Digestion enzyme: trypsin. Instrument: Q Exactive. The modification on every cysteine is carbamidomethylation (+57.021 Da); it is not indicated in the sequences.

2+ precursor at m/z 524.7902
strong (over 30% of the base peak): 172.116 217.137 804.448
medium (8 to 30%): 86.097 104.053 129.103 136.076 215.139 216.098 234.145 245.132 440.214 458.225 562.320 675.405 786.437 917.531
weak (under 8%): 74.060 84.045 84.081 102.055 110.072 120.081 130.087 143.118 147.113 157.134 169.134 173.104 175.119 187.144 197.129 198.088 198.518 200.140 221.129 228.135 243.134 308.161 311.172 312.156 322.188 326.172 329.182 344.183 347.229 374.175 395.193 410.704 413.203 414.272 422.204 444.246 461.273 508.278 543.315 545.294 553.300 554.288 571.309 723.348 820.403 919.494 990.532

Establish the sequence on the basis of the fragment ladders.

At charge 2+, a precursor m/z of 524.7902 gives a neutral mass of 1047.566 Da.

y ladder (C-terminus first), start = water + proton (19.018):
y1 147.113: +128.095 = K
y2 234.145: +87.032 = S
y3 347.229: +113.084 = L/I
y4 461.273: +114.044 = N
y5 562.320: +101.047 = T
y6 675.405: +113.085 = L/I
y7 804.448: +129.043 = E
y8 917.531: +113.083 = L/I
MH+ minus the last y ion: 131.04 = M

In the b series, reading runs from the N-terminus and begins at a proton (1.007):
b2 245.132: +244.125 = perhaps F + P, or L/I + M (order unknown)
b3 374.175: +129.043 = E

MIEITNISK is the matched peptide, and its calculated mass is 1047.563 Da. Telling L from I takes more than these masses.

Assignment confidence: 99%
Ion assignments:
74.060 imm(T)
84.045 imm(E-H2O)
84.081 imm(K-NH3)
86.097 imm(L/I)
102.055 imm(E)
104.053 imm(M)
129.103 y1-H2O
130.087 y1-NH3
147.113 y1
187.144 internal IT-CO
197.129 internal IT-H2O
198.088 internal TN-H2O
200.140 internal NI-CO
215.139 internal IT
216.098 internal TN
217.137 a2
228.135 internal NI
234.145 y2
243.134 internal IE
245.132 b2
311.172 internal ITN-H2O
326.172 internal EIT-H2O
329.182 internal ITN
344.183 internal EIT
347.229 y3
374.175 b3
444.246 y4-NH3
458.225 internal EITN
461.273 y4
545.294 y5-NH3
562.320 y5
675.405 y6
786.437 y7-H2O
804.448 y7
917.531 y8